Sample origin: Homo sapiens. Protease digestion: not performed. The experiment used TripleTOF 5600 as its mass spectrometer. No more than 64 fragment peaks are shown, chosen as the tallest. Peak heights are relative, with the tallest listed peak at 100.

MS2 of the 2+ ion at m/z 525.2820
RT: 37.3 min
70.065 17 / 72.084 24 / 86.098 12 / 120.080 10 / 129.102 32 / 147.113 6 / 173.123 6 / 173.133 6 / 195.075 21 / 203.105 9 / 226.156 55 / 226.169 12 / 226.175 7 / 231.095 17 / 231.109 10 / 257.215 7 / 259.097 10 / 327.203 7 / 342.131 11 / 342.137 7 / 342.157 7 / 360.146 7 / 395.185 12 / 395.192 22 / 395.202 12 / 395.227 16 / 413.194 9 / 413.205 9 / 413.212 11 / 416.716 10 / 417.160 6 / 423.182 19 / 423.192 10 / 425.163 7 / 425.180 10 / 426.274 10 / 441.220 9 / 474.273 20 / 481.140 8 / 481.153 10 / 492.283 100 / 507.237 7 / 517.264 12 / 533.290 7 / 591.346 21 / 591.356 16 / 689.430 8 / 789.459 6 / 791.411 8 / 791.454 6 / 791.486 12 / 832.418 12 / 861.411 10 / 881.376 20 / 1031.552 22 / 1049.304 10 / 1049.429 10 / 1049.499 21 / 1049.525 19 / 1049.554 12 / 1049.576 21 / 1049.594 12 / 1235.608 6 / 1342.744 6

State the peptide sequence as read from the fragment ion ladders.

Since the precursor at m/z 525.2820 has charge 2+, its neutral mass is 1048.549 Da.

We read the y series from the C-terminus, starting from water plus a proton (19.018):
y(n) 395.227: +376.209 = a gap (residues unknown)
y(n) 492.283: +97.056 = P
y(n) 591.346: +99.063 = V
y(n) 791.454: +200.108 = tentatively L/I + S, or T + V, order unknown
Delta mass, final y ion to intact peptide (MH+): 258.10 = a gap consistent with E + E

We read the b series from the N-terminus, starting from a proton (1.007):
b2 259.097: +258.090 = a gap consistent with E + E
b3 360.146: +101.049 = T

Across the two ladders, b 360.146 to the complement of y 591.346: 99.07 = V

These singly charged ions give only part of the sequence: <gap 258.090>TVVP<gap 376.209>.

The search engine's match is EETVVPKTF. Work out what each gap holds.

258.090 = EE (calculated 258.085)
376.209 = KTF (calculated 376.211)
Its calculated mass is 1048.544 Da, and the precursor gives 1048.549.

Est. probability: 0.99
Matched peaks:
70.065: immonium P
120.080: immonium F
231.095: a2
259.097: b2
327.203: internal PKT
342.131: b3-H2O
360.146: b3
395.227: y3
426.274: internal VPKT
474.273: y4-H2O
492.283: y4
591.346: y5
791.454: y7
1049.554: parent